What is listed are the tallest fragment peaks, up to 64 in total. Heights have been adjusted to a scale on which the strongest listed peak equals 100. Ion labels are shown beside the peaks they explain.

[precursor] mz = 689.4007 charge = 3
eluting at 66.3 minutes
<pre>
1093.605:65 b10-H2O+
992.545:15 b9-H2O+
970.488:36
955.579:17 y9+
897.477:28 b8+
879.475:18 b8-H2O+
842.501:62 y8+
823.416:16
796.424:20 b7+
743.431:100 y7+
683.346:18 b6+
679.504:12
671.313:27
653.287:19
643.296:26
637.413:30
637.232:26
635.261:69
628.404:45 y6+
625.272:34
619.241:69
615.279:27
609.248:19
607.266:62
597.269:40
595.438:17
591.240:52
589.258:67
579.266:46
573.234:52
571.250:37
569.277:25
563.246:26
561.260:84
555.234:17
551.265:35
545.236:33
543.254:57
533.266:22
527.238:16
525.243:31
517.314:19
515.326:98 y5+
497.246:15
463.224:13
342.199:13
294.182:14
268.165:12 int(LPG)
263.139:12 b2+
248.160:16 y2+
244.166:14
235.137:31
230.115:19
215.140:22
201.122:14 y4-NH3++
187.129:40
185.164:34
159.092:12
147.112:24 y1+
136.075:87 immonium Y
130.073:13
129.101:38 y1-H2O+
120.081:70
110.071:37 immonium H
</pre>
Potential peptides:
1. VYSPHVLTLTLVDLPGLTK	almost certain
Formula: C97H160N22O27
Monoisotopic mass: 2065.1823 Da
Error: -1.0 ppm
Share of listed intensity explained: 33%
Bonds covered: 11 of 18
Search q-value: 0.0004
Order not fixed by the main ion series: V1-Y2, S3-V6, L9-T10, P15-L17

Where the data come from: Digestion of the proteins employed trypsin.